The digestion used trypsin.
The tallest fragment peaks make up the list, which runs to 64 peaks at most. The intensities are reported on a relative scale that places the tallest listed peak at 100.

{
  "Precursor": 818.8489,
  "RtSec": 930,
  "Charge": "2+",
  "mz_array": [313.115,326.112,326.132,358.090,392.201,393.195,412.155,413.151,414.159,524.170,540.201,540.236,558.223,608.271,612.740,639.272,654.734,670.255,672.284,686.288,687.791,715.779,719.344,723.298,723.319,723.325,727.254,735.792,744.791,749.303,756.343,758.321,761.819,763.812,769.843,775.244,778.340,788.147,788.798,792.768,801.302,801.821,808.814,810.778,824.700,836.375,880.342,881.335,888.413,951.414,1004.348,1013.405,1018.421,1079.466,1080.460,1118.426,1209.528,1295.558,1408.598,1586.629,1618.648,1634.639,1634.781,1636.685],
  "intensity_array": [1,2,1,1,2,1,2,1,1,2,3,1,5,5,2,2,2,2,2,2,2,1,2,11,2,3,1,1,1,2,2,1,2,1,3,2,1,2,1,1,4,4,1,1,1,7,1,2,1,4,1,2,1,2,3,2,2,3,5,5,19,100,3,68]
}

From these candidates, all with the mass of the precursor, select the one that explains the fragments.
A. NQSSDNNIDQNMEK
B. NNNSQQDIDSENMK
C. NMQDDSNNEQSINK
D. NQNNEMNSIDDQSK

Best fit: B
A count of matched b and y ions gives 1 for A, 12 for B, 1 for C and 1 for D.

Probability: 99%
Labelled peaks:
- b3-NH3+, 326.112
- y3+, 392.201
- b4-H2O+, 412.155
- y9++, 540.236
- b5+, 558.223
- y5+, 608.271
- y11-NH3++, 639.272
- b6+, 686.288
- y6+, 723.298
- y13++, 761.819
- b7+, 801.302
- y7+, 836.375
- y8+, 951.414
- y9+, 1079.466
- y12+, 1408.598
- prec+, 1636.685